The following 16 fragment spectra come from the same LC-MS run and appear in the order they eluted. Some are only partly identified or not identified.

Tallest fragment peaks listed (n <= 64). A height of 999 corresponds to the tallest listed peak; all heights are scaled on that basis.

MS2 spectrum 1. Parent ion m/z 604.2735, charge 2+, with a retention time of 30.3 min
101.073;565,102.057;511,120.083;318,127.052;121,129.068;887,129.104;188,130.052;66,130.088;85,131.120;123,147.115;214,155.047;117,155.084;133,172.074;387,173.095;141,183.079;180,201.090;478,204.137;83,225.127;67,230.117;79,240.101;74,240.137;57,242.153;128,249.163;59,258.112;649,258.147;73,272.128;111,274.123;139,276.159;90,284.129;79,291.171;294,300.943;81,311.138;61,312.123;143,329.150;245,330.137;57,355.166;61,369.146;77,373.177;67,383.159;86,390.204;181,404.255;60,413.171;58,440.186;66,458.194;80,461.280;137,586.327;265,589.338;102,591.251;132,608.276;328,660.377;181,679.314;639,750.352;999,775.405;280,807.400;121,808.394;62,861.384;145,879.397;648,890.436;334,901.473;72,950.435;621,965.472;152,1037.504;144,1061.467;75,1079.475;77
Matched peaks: y1 = 147.115, y2 = 276.159, y3 = 390.204, y4 = 608.276, y5 = 679.314, y6 = 750.352, y7 = 879.397, y8 = 950.435, y9 = 1079.475, b2 = 129.068, b3 = 258.112, b4 = 329.150, b5 = 458.194, y1-H2O = 129.104, y1-NH3 = 130.088, y2-H2O = 258.147, y3-NH3 = 373.177, y4-NH3 = 591.251, y7-H2O = 861.384, y9-H2O = 1061.467, b3-H2O = 240.101, b4-H2O = 311.138, b5-H2O = 440.186, a2 = 101.073, a3 = 230.117, int. AE-CO = 173.095, int. AE-H2O = 183.079, int. AE = 201.090, int. AEA = 272.128, int. EAE-H2O = 312.123, int. EAE = 330.137, imm. E = 102.057
Peptide: GAEAEAAW[+31.9898]NEK
Probability correct: 90%
Not ruled out: none in contention
Modifications: dioxidation on W8 | Calculated mass: 1206.5153 Da | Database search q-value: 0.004 | Protein: Transketolase (tkt, A0AAW9JZU0)

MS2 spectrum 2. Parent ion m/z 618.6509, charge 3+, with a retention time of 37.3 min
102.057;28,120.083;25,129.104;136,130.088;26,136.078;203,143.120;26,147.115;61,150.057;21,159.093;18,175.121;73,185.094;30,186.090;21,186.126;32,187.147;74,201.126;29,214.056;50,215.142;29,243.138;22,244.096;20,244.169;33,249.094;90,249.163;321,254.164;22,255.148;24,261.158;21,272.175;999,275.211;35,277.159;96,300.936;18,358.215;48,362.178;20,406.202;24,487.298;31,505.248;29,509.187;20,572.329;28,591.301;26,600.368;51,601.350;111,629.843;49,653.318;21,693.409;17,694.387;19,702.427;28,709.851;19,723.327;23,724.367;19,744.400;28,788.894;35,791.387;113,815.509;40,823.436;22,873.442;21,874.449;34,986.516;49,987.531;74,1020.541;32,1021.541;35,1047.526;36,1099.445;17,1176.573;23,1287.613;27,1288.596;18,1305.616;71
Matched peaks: y1 = 175.121, y2 = 272.175, y5 = 591.301, y13++ = 724.367, y14++ = 788.894, b2 = 277.159, b3 = 406.202, b14++ = 791.387, y2-H2O = 254.164, y2-NH3 = 255.148, a2 = 249.163, int. GK = 186.126, int. IE-CO = 215.142, int. IE = 243.138, imm. E = 102.057, imm. F = 120.083, imm. Y = 136.078
Peptide: YIEEGKDLEGKGFDPR via the M+1 peak
Probability correct: 65%
Not ruled out: anything else, probability 35%

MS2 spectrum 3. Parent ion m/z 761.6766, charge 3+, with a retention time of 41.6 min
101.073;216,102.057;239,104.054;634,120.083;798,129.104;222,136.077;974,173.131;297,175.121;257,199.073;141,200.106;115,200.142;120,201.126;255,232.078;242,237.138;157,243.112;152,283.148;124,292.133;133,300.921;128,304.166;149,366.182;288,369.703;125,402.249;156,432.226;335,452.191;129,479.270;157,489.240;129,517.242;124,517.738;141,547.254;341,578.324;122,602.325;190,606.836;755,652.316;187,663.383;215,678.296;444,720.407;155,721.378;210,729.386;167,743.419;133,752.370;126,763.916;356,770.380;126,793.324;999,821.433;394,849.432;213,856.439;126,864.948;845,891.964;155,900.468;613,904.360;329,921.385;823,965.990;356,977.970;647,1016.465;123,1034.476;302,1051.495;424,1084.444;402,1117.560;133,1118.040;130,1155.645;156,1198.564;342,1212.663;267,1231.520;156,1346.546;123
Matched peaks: y1 = 175.121, y2 = 304.166, y3 = 432.226, y4 = 547.254, y5 = 678.296, y6 = 793.324, y7 = 921.385, y8 = 1084.444, y9 = 1231.520, y10 = 1346.546, b2 = 237.138, b3 = 366.182, b4 = 479.270, b6 = 721.378, b7 = 849.432, b9 = 1051.495, b10 = 1198.564, y7-NH3 = 904.360, y7-H2O++ = 452.191, b9-NH3 = 1034.476, b9-H2O++ = 517.242, b9-NH3++ = 517.738, a7 = 821.433, int. QN = 243.112, int. YQ = 292.133, imm. Q = 101.073, imm. E = 102.057, imm. M = 104.054, imm. F = 120.083, imm. Y = 136.077
Peptide: VHELQNQSDFYQDMDQER via the M+1 peak
Probability correct: 99%
Not ruled out: none in contention
Modifications: none | Calculated mass: 2280.9706 Da | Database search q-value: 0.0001 | Protein: Uncharacterized protein (RAK27_16430, A0AAW9K386)

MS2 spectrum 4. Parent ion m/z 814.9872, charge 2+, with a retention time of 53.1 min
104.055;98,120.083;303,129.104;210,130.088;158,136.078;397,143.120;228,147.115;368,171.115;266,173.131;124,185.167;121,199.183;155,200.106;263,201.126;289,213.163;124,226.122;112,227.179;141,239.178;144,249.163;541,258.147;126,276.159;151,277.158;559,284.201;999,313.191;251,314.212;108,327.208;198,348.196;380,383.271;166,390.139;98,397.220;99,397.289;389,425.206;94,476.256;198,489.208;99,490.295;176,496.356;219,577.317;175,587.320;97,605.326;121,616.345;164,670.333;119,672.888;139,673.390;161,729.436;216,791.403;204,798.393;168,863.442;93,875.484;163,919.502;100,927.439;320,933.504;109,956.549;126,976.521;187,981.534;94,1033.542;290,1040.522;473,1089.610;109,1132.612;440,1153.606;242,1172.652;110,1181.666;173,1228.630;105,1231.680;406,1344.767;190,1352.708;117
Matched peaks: y1 = 147.115, y2 = 276.159, y4 = 490.295, y5 = 605.326, y6 = 791.403, y7 = 919.502, y8 = 1033.542, y9 = 1132.612, y10 = 1231.680, y10++ = 616.345, y11 = 1344.767, y11++ = 672.888, y12++ = 729.436, b2 = 171.115, b3 = 284.201, b4 = 397.289, b5 = 496.356, y1-H2O = 129.104, y1-NH3 = 130.088, y2-H2O = 258.147, a2 = 143.120, int. VVN = 313.191, y11++ M+1 = 673.390
Peptide: GIIIVVNKWDTLEK via the M+1 peak
Probability correct: 99%
Not ruled out: none in contention
Modifications: none | Calculated mass: 1626.9345 Da | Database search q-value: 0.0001 | Protein: GTPase Der (der, A0AAW9K6Y2)

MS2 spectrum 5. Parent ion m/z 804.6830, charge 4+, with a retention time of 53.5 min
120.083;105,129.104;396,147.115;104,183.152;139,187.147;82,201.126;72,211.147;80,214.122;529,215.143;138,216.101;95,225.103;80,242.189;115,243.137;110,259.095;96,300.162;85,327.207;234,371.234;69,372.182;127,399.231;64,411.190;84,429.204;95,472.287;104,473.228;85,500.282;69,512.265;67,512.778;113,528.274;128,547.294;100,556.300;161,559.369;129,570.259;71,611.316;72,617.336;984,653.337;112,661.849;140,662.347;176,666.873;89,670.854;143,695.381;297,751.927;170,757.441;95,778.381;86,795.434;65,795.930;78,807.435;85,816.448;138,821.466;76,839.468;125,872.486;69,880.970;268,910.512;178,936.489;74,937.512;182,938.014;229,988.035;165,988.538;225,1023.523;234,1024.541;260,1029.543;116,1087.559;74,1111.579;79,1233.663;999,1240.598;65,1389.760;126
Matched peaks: y1 = 147.115, y5 = 559.369, y7 = 821.466, y8 = 936.489, y9 = 1023.523, y9++ = 512.265, y11 = 1233.663, y11++ = 617.336, y12++ = 666.873, y13 = 1389.760, y13++ = 695.381, y14++ = 751.927, y15++ = 816.448, y16++ = 880.970, y17++ = 937.512, y18++ = 988.035, b2 = 214.122, b3 = 327.207, b8 = 839.468, b9 = 910.512, b10++ = 512.778, b11 = 1111.579, b11++ = 556.300, b13++ = 670.854, y1-H2O = 129.104, y2-H2O = 242.189, y15-H2O++ = 807.435, b11-H2O++ = 547.294, b12-H2O++ = 611.316, b13-H2O++ = 661.849, b13-NH3++ = 662.347, int. PI-CO = 183.152, int. TL-CO = 187.147, int. IS = 201.126, int. PI = 211.147, int. TL = 215.143, int. SQ = 216.101, int. LE = 243.137, int. EE = 259.095, int. EIG = 300.162, int. LEE = 372.182, int. EIGV = 399.231, int. EEIG = 429.204, int. TLEE = 473.228, int. PATDAN = 570.259, imm. F = 120.083, y17++ M+1 = 938.014, y18++ M+1 = 988.538
Peptide: VNIKPATDANSQTLEEIGVPISDFDKGNIK via the M+2 peak
Probability correct: 99%
Not ruled out: none in contention
Modifications: none | Calculated mass: 3212.6565 Da | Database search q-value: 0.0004 | Protein: NH(3)-dependent NAD(+) synthetase (nadE, A0AAW9K926)

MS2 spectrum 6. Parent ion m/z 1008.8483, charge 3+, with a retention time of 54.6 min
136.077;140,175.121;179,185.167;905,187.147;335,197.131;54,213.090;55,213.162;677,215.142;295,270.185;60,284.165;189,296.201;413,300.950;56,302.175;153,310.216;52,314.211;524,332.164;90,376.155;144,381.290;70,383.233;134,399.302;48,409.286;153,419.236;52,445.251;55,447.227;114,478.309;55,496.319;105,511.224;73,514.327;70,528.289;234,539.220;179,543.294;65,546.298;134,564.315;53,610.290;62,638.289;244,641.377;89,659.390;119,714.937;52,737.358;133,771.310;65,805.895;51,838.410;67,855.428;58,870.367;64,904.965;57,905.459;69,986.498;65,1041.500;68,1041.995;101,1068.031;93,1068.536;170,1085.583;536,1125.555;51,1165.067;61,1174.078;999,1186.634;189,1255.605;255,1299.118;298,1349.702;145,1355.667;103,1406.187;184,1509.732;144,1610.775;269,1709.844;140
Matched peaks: y1 = 175.121, y5 = 659.390, y9 = 1085.583, y9++ = 543.294, y10 = 1186.634, y11 = 1349.702, y12 = 1509.732, y13 = 1610.775, y13++ = 805.895, y14 = 1709.844, y14++ = 855.428, y15++ = 904.965, y16++ = 986.498, y17++ = 1068.031, y18++ = 1125.555, y19++ = 1174.078, y20++ = 1255.605, y21++ = 1299.118, y22++ = 1355.667, y23++ = 1406.187, b2 = 213.162, b3 = 314.211, b5 = 514.327, y5-H2O = 641.377, y19-H2O++ = 1165.067, b3-H2O = 296.201, b4-H2O = 409.286, b5-H2O = 496.319, a2 = 185.167, int. IT-CO = 187.147, int. IT-H2O = 197.131, int. PD = 213.090, int. IT = 215.142, int. TLS-H2O = 284.165, int. TLS = 302.175, int. YPD = 376.155, int. YPDY = 539.220, int. PDYYV = 638.289, int. PDYYVV = 737.358, imm. Y = 136.077, y15++ M+1 = 905.459, y17++ M+1 = 1068.536
Peptide: VITLSYPDYYVVTC[+57.0215]YTPNSQNELKR via the M+1 peak
Probability correct: 99%
Not ruled out: none in contention
Modifications: carbamidomethylation on C14 | Calculated mass: 3022.4746 Da | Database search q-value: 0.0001 | Protein: Exodeoxyribonuclease III (RAK27_11395, A0AAW9K0J6)

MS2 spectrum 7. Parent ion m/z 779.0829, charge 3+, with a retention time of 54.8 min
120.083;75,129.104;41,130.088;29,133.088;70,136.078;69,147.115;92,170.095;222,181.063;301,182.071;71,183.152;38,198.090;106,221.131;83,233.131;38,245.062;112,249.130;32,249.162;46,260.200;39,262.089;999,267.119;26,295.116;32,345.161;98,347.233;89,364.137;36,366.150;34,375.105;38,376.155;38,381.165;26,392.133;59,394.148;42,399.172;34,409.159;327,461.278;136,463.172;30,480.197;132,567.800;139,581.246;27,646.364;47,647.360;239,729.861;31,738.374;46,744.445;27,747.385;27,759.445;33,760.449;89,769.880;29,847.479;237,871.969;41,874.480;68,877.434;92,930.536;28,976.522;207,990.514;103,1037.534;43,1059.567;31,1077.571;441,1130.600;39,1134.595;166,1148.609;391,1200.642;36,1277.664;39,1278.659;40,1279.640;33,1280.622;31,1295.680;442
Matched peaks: y5 = 646.364, y6 = 759.445, y7 = 874.480, y8 = 1037.534, y9 = 1134.595, y9++ = 567.800, b10 = 1200.642, imm. Y = 136.078, y6 M+1 = 760.449
Peptide: EKQQIEYAPLPYDLTELQR via the M+1 peak
Probability correct: 80%
Not ruled out: anything else, probability 20%

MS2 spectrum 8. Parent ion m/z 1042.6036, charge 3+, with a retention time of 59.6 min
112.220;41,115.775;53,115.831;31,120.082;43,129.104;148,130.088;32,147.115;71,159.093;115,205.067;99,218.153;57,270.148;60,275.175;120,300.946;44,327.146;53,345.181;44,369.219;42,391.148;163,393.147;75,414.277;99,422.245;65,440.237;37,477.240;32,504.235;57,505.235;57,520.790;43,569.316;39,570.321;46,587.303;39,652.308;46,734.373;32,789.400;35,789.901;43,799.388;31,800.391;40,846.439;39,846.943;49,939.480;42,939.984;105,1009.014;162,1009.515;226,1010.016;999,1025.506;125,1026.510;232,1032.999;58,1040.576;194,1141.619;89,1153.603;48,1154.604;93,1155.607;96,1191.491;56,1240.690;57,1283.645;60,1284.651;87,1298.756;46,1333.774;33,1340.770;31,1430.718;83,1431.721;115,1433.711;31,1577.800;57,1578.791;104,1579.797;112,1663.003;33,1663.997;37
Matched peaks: y1 = 147.115, y2 = 218.153, y4 = 414.277, y10 = 1040.576, y10++ = 520.790, y11 = 1141.619, y12 = 1240.690, y26++ = 1333.774, y1-H2O = 129.104, y1-NH3 = 130.088, b3-H2O = 270.148, b4-H2O = 369.219
Peptide: ISSVAATM[+15.9949]GSLLSVKPIIVVTPEGTLEPVAK via the M+2 peak
Probability correct: 60%
Not ruled out: anything else, probability 40%

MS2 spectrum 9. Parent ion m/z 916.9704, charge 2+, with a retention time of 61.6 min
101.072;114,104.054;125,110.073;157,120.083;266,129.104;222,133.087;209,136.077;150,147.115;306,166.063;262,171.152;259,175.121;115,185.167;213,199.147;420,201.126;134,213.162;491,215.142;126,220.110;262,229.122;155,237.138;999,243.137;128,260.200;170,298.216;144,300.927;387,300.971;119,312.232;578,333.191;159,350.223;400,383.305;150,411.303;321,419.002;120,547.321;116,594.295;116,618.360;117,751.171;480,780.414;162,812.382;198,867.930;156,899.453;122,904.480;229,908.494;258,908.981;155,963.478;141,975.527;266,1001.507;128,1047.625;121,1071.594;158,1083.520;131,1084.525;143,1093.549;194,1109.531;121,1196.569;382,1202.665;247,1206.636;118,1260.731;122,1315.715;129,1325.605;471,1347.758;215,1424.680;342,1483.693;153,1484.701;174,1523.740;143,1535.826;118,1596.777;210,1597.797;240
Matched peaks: y1 = 147.115, y2 = 260.200, y13 = 1483.693, y14 = 1596.777, b2 = 237.138, b3 = 350.223, b5 = 594.295, y1-H2O = 129.104, b10-H2O = 1093.549, imm. H = 110.073, imm. F = 120.083, y13 M+1 = 1484.701
Peptide: VHIEN[+0.9840]GFIEAFADELK
Probability correct: 60%
Not ruled out: anything else, probability 40%

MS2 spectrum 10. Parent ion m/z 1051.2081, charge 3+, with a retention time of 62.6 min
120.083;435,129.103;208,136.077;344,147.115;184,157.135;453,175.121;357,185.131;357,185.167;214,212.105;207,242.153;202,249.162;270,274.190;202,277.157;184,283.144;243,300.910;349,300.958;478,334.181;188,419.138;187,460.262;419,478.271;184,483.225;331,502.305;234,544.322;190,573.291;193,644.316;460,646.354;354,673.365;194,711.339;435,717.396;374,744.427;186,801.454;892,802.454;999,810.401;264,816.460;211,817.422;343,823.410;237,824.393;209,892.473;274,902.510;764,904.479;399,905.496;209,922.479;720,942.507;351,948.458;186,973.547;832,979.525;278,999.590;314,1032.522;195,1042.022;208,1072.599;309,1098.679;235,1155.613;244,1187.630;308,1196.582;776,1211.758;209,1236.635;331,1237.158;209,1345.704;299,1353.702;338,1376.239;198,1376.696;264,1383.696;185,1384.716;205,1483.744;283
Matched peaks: y1 = 147.115, y4 = 460.262, y6 = 646.354, y7 = 717.396, y8 = 816.460, y9 = 979.525, y12 = 1236.635, y13 = 1383.696, b2 = 185.131, b6 = 644.316, y1-H2O = 129.103, y22-NH3++ = 1196.582, a2 = 157.135, int. AYV = 334.181, imm. F = 120.083, imm. Y = 136.077
Peptide: IAQEMAPEIQIDGELQFDAAYVASVGQQK via the M+2 peak
Probability correct: 90%
Not ruled out: none in contention
Modifications: none | Calculated mass: 3148.5387 Da | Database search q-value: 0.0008 | Protein: Phosphate acetyltransferase (pta, A0AAW9JQK3)

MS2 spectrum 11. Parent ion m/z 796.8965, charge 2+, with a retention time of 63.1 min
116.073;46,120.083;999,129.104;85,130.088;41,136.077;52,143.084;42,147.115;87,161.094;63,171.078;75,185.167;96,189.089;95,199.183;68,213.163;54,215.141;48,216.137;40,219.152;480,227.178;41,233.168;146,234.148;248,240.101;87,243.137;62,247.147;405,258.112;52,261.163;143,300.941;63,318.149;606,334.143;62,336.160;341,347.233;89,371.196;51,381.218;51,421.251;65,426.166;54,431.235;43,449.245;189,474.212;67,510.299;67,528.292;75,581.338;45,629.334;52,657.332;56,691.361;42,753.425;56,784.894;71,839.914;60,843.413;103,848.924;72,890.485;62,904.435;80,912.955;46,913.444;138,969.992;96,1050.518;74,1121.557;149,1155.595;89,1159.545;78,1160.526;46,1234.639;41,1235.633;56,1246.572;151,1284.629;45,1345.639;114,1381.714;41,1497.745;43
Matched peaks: y1 = 147.115, y2 = 234.148, y3 = 381.218, y4 = 528.292, y5 = 657.332, y6 = 843.413, y9 = 1159.545, y10 = 1246.572, y11 = 1345.639, b2 = 247.147, y1-H2O = 129.104, y1-NH3 = 130.088, y2-H2O = 216.137, a2 = 219.152, imm. F = 120.083
Peptide: FVVSGC[+57.0215]VWEFFSK via the M+1 peak
Probability correct: 99%
Not ruled out: none in contention
Modifications: carbamidomethylation on C6 | Calculated mass: 1590.7541 Da | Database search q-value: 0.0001 | Protein: HpcH/HpaI aldolase/citrate lyase family protein (RAK27_13175, A0AAW9JWD8)

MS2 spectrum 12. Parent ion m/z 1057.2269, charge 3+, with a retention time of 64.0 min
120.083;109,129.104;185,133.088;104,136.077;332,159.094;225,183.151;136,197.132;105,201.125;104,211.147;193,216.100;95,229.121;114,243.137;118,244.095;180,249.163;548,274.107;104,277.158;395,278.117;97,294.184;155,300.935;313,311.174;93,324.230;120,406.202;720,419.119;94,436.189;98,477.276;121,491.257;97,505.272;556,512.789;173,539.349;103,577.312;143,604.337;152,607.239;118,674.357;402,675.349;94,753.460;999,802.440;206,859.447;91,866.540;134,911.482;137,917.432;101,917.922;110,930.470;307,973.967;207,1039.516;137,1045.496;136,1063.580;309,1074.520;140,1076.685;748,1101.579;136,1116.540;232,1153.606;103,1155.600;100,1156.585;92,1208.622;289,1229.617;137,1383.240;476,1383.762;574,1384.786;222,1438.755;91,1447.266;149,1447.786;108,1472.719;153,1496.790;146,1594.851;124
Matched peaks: y7 = 753.460, y8 = 866.540, y10 = 1076.685, y26++ = 1447.266, b3 = 274.107, b6 = 607.239, y1-H2O = 129.104, y26-NH3++ = 1438.755, int. PII = 324.230, imm. F = 120.083, imm. Y = 136.077, imm. W = 159.094
Peptide: SGEAFDVSYDKLVM[+15.9949]TTGSWPIIPPIEGIK via the M+3 peak
Probability correct: 45%
Not ruled out: SGEAFDVSYDKLVMTTGSW[+15.9949]PIIPPIEGIK via the M+3 peak, probability 10%; anything else, probability 45%
The fragments leave the site open.

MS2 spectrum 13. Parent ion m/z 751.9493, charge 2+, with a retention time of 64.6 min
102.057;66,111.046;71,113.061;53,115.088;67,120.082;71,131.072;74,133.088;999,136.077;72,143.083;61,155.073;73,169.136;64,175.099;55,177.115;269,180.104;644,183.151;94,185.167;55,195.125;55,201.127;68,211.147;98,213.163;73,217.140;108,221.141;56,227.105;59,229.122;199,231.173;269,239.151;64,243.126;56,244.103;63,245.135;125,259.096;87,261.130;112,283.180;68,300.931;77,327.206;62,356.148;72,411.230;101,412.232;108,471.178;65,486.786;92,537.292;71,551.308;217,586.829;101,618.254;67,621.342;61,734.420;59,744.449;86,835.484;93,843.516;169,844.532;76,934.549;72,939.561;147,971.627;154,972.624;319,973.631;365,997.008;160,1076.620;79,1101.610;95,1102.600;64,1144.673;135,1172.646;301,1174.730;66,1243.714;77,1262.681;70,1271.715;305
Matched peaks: y2 = 231.173, b6 = 744.449, b7 = 843.516, b8++ = 486.786, b9 = 1101.610, b9++ = 551.308, b10 = 1172.646, b10++ = 586.829, b11 = 1271.715, y2-H2O = 213.163, a11 = 1243.714, imm. E = 102.057, imm. F = 120.082
Peptide: FRLVEVVEEAVIV via the M+1 peak
Probability correct: 99%
Not ruled out: none in contention
Modifications: none | Calculated mass: 1500.8552 Da | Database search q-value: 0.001 | Protein: Small ribosomal subunit protein uS17 (rpsQ, A0AAW9K3Z4)

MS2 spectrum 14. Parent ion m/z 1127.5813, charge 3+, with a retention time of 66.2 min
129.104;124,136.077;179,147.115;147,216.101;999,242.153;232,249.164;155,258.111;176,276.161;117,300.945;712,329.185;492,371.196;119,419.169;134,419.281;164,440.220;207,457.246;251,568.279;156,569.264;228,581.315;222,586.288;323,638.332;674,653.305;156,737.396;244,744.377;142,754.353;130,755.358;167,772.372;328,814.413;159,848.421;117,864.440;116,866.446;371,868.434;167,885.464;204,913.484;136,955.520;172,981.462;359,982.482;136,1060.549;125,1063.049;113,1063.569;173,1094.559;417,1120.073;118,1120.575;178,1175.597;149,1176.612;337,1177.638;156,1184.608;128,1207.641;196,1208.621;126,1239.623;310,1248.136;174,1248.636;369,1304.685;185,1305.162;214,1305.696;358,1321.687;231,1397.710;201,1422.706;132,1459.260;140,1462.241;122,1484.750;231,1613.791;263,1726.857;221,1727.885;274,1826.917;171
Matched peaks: y1 = 147.115, y2 = 276.161, y5 = 581.315, y6 = 638.332, y7 = 737.396, y8 = 866.446, y9 = 981.462, y10 = 1094.559, y11 = 1207.641, y12 = 1321.687, y13 = 1484.750, y14 = 1613.791, y15 = 1726.857, y16++ = 913.484, y19++ = 1063.049, y20++ = 1120.073, y22++ = 1248.136, y23++ = 1304.685, y24++ = 1397.710, y25++ = 1462.241, b2 = 216.101, b3 = 329.185, b4 = 457.246, b5 = 586.288, b6 = 772.372, b7 = 885.464, y1-H2O = 129.104, y8-H2O = 848.421, y21-NH3++ = 1175.597, y22-NH3++ = 1239.623, b4-NH3 = 440.220, b5-H2O = 568.279, b5-NH3 = 569.264, b6-H2O = 754.353, b6-NH3 = 755.358, b7-NH3 = 868.434, a6 = 744.377, int. LQ = 242.153, int. QE = 258.111, int. LQE = 371.196, imm. Y = 136.077, y20++ M+1 = 1120.575, y22++ M+1 = 1248.636
Peptide: TNLQEWLQQNGEIVIEYNLLDEVGPAHEK via the M+1 peak
Probability correct: 98%
Not ruled out: none in contention
Modifications: none | Calculated mass: 3378.6732 Da | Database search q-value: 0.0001 | Protein: Ribonuclease 3 (rnc, A0AAW9KB63)

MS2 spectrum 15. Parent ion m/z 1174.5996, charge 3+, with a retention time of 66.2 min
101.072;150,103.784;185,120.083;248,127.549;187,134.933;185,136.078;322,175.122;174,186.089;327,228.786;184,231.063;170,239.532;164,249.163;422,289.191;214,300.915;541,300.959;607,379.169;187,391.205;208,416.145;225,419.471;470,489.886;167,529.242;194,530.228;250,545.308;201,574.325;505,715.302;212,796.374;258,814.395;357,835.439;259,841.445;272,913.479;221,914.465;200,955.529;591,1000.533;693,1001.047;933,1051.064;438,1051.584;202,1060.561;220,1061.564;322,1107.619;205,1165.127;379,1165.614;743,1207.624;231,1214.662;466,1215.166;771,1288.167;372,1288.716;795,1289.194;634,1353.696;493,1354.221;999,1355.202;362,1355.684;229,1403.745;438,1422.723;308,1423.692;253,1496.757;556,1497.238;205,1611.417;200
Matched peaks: y3 = 289.191, y6 = 574.325, y19++ = 1000.533, y20++ = 1051.064, y21++ = 1107.619, y22++ = 1165.127, y23++ = 1214.662, y24++ = 1288.167, y25++ = 1353.696, b2 = 186.089, b4 = 416.145, b7 = 715.302, y10-NH3 = 955.529, imm. Q = 101.072, imm. F = 120.083, y23++ M+1 = 1215.166
Peptide: GQDDLGEVMFVDLTPETTQVEKDATLIGVEAAK via the M+2 peak
Probability correct: 85%
Not ruled out: anything else, probability 15%
Modifications: none | Calculated mass: 3518.7338 Da | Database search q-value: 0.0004 | Protein: Glycine cleavage system protein H (RAK27_00460, A0AAW9K459)

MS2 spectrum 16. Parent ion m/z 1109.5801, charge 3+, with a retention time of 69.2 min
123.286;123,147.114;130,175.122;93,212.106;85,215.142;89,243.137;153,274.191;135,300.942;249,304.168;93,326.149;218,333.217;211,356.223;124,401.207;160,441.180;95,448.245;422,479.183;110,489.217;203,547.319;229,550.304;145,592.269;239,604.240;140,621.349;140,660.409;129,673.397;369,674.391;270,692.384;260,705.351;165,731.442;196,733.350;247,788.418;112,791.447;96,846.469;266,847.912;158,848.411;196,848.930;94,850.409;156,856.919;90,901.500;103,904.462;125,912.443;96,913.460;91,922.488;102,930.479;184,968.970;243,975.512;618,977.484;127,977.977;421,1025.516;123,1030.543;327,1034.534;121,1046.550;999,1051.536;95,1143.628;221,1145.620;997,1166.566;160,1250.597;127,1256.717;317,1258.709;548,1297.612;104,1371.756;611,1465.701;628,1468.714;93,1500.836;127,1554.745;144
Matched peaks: y1 = 147.114, y3 = 333.217, y4 = 448.245, y5 = 547.319, y6 = 660.409, y7 = 731.442, y8 = 846.469, y9 = 975.512, y10 = 1046.550, y11 = 1145.620, y12 = 1258.709, y14 = 1500.836, y22++ = 1143.628, b5 = 592.269, b6 = 705.351, b14 = 1554.745, b16++ = 856.919, b17++ = 913.460, b18++ = 977.977, b19++ = 1034.534, y12-NH3++ = 621.349, b16-H2O++ = 847.912, b16-NH3++ = 848.411, b17-H2O++ = 904.462, b18-H2O++ = 968.970, b19-H2O++ = 1025.516, int. TL = 215.142, int. LE = 243.137, int. LEL = 356.223, int. GTLE = 401.207, int. DSEF = 479.183
Peptide: IDSEFIGYDKTDAVGTLELIVAEDALVDSVK via the M+1 peak
Probability correct: 99%
Not ruled out: none in contention
Modifications: none | Calculated mass: 3324.6864 Da | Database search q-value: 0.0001 | Protein: Alanine--tRNA ligase (alaS, A0AAW9K365)

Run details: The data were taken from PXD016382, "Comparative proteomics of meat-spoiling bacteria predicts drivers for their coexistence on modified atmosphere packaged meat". Sample conditions: material: bacterial cells; medium: meat simulation medium; time: exponential growth phase. The digesting enzyme was trypsin. Instrument and fragmentation method: Q Exactive HF-X, HCD.